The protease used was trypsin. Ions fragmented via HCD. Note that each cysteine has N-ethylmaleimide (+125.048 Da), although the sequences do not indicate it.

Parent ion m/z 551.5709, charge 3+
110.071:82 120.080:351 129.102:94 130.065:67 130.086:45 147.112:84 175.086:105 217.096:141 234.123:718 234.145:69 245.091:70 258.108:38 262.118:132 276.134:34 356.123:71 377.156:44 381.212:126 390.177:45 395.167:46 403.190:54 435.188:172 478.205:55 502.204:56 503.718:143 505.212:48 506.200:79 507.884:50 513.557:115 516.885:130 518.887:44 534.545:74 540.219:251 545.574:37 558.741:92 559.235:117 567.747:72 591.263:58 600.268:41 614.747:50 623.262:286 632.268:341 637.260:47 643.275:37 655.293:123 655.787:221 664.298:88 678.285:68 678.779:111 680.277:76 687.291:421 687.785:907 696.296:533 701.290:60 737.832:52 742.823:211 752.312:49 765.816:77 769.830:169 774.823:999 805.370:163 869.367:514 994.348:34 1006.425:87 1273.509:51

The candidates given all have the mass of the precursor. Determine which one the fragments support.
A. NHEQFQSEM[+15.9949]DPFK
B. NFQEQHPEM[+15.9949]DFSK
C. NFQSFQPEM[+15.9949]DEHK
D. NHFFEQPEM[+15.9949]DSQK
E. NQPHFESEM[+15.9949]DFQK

Option B.

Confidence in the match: very strong, 99%
Annotated peaks: 110.071 -> imm(H); 120.080 -> imm(F); 129.102 -> y1-H2O; 130.086 -> y1-NH3; 147.112 -> y1; 234.123 -> a2; 234.145 -> y2; 245.091 -> b2-NH3; 258.108 -> int(QE); 262.118 -> b2; 276.134 -> int(FQ); 377.156 -> int(EQH-H2O); 381.212 -> y3; 390.177 -> b3; 395.167 -> int(EQH); 403.190 -> y7-CH4SO^2; 435.188 -> y7^2; 503.718 -> y8^2; 513.557 -> y12^3; 558.741 -> y9-H2O^2; 559.235 -> y9-NH3^2; 567.747 -> y9^2; 600.268 -> y10-CH4SO^2; 623.262 -> y10-H2O^2; 632.268 -> y10^2; 643.275 -> y5; 664.298 -> y11-CH4SO^2; 687.291 -> y11-H2O^2; 687.785 -> y11-NH3^2; 696.296 -> y11^2; 737.832 -> y12-CH4SO^2; 769.830 -> y12^2; 805.370 -> y7-CH4SO; 869.367 -> y7; 1006.425 -> y8